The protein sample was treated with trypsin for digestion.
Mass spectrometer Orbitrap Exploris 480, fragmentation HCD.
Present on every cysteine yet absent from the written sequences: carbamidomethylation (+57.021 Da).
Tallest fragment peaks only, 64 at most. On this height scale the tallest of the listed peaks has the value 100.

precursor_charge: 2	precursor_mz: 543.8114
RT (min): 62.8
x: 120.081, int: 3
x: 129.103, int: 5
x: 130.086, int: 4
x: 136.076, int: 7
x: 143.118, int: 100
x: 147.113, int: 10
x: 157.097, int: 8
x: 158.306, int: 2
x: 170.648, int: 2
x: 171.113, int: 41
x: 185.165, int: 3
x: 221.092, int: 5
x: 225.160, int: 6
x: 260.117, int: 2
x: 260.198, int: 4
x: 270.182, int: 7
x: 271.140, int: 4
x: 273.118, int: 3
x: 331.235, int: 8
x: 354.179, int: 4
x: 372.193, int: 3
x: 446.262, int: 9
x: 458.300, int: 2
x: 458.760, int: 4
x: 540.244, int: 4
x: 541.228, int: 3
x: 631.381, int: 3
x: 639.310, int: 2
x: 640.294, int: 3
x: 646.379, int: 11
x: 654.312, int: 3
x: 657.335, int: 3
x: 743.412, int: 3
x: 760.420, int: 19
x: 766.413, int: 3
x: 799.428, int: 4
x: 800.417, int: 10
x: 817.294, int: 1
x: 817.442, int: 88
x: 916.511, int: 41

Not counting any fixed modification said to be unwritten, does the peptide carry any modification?
No, nothing to report.

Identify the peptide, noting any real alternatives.
GIVGNTVDAIK (99%)

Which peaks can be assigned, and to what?
147.113 [y1+ +K], 260.198 [y2+ +I], 331.235 [y3+ +A], 446.262 [y4+ +D], 646.379 [y6+ +TV], 760.420 [y7+ +N], 817.442 [y8+ +G], 916.511 [y9+ +V], 458.760 [y9++], 171.113 [b2+ +GI], 270.182 [b3+ +V], 129.103 [y1-H2O+], 130.086 [y1-NH3+], 799.428 [y8-H2O+], 800.417 [y8-NH3+], 143.118 [a2+], 157.097 [int VG], 271.140 [int VGN], 273.118 [int GNT]

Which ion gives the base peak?
m/z 143.118: a2+, the first 2 residues (GI), charge 1+, minus CO.

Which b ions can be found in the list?
b2 and b3.

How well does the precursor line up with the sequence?
+0.2 ppm, based on a calculated m/z of 543.8113.